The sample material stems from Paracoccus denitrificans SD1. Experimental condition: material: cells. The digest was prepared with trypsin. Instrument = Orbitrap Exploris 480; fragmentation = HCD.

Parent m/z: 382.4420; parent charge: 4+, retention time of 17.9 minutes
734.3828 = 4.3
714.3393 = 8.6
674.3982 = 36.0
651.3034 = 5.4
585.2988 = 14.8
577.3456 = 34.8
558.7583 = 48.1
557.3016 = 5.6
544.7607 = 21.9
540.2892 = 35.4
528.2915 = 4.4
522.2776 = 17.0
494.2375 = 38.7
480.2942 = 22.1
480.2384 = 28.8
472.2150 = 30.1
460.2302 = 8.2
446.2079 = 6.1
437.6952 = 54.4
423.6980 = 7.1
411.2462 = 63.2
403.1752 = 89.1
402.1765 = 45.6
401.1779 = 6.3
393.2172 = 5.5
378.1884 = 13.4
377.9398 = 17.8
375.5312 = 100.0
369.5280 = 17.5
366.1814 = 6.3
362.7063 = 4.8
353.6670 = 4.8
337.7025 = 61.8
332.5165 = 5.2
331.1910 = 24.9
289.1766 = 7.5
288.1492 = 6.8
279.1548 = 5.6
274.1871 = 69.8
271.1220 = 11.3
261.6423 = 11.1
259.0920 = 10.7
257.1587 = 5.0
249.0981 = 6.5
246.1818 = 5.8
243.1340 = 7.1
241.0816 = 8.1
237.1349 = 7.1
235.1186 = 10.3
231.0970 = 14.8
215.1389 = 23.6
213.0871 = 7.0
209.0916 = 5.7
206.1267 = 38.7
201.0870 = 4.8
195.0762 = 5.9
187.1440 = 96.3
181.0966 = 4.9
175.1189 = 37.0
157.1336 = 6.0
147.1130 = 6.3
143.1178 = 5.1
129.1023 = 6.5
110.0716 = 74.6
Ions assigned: 175.1189 -> y1 | 274.1871 -> y2 | 411.2462 -> y3 | 206.1267 -> y3(2+) | 540.2892 -> y4 | 362.7063 -> y6(2+) | 332.5165 -> y8(3+) | 375.5312 -> y9(3+) | 288.1492 -> b2 | 403.1752 -> b3 | 402.1765 -> b6(2+) | 437.6952 -> b7(2+) | 494.2375 -> b8(2+) | 558.7583 -> b9(2+) | 257.1587 -> y2-17 | 522.2776 -> y4-18 | 261.6423 -> y4-18(2+) | 271.1220 -> b2-17 | 377.9398 -> parent-18(4+) | 378.1884 -> parent-17(4+) | 215.1389 -> internal-IE-28 | 237.1349 -> internal-HV | 243.1340 -> internal-IE | 401.1779 -> internal-RDE | 472.2150 -> internal-ERDA | 110.0716 -> H immonium
Top hit: MRDERDAIEHVR
Reliability: near certain, 99%
Chemical formula: C61H103N23O21S | Calculated mass: 1525.7420 Da | Explained intensity: 61% | Bond coverage: 9 of 11 | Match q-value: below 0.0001 | From protein: Pyruvate dehydrogenase E1 component subunit alpha (pdhA, A1B8W4) | Species: Paracoccus denitrificans | Measured neutral mass: 1525.739 Da